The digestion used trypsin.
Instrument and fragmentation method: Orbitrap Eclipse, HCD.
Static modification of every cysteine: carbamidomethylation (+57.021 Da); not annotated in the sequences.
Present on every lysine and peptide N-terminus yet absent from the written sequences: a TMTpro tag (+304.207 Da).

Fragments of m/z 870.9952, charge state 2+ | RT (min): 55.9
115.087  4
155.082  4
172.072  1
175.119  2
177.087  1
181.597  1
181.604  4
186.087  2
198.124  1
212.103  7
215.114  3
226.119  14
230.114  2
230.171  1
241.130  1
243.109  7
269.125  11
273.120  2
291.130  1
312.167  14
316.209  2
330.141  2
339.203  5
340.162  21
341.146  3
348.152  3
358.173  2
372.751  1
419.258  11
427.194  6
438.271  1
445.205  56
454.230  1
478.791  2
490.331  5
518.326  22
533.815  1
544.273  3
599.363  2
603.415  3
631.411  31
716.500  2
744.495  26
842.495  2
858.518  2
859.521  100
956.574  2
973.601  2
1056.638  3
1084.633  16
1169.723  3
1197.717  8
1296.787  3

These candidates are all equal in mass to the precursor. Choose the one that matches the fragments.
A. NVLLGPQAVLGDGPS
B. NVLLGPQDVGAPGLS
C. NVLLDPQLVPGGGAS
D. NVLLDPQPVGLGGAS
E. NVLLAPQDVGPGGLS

NVLLDPQLVPGGGAS, listed as C.

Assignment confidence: 99%
Explained peaks:
177.087	y2
291.130	y4
348.152	y5
445.205	y6
544.273	y7
419.258	b1
518.326	b2
631.411	b3
744.495	b4
859.521	b5
956.574	b6
1084.633	b7
1197.717	b8
1296.787	b9
273.120	y4-H2O
330.141	y5-H2O
427.194	y6-H2O
842.495	b5-NH3
490.331	a2
603.415	a3
716.500	a4
1056.638	a7
1169.723	a8
155.082	int. PG
172.072	int. GGG
186.087	int. GGA
198.124	int. PQ-CO
212.103	int. PGG
226.119	int. PQ
243.109	int. GGGA
269.125	int. PGGG
339.203	int. PQL
340.162	int. PGGGA
341.146	int. DPQ
438.271	int. PQLV
454.230	int. LDPQ